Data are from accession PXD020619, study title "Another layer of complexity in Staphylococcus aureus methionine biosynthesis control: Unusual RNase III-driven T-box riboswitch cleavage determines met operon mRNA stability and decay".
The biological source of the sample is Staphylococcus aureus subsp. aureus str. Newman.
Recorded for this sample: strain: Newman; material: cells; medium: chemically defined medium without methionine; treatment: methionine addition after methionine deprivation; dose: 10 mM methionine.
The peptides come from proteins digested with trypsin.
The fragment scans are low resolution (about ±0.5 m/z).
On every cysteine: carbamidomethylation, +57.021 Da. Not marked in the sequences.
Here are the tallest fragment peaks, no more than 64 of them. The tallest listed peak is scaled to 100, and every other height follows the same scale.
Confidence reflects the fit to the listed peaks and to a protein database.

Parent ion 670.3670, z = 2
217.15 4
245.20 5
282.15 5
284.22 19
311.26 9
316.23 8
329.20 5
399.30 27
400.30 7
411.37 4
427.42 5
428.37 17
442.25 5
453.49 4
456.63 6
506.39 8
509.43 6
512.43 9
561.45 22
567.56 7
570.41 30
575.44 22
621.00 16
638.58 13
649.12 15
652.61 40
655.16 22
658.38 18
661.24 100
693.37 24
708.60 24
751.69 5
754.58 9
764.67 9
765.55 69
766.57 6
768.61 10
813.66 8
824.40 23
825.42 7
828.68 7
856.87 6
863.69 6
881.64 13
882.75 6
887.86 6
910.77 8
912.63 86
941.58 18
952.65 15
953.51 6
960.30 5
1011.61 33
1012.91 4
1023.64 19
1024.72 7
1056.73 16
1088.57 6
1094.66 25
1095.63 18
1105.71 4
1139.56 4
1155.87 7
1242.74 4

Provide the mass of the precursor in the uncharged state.
Neutral mass = 2 × (m/z − 1.00728) = 1338.719 Da.

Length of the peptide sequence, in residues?
12 residues.

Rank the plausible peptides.
VTQVM[Oxidation]GPVIDVR[Label:13C(6)15N(4)] 99%

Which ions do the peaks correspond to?
284.22 y2; 399.30 y3; 512.43 y4; 708.60 y6; 765.55 y7; 912.63 y8; 1011.61 y9; 506.39 y9(2+); 570.41 y10(2+); 621.00 y11(2+); 329.20 b3; 428.37 b4; 575.44 b5; 941.58 b9; 1056.73 b10; 561.45 y10-H2O(2+); 311.26 b3-H2O; 411.37 b4-NH3; 661.24 precursor-H2O(2+); 766.57 y7+i

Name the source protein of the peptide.
ATP synthase subunit beta (atpD, A6QIU7), residues 6 to 17.

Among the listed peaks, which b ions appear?
b3, b4, b5, b9 and b10.

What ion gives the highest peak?
Peak m/z 661.24 -> precursor-H2O(2+): the whole peptide after loss of water.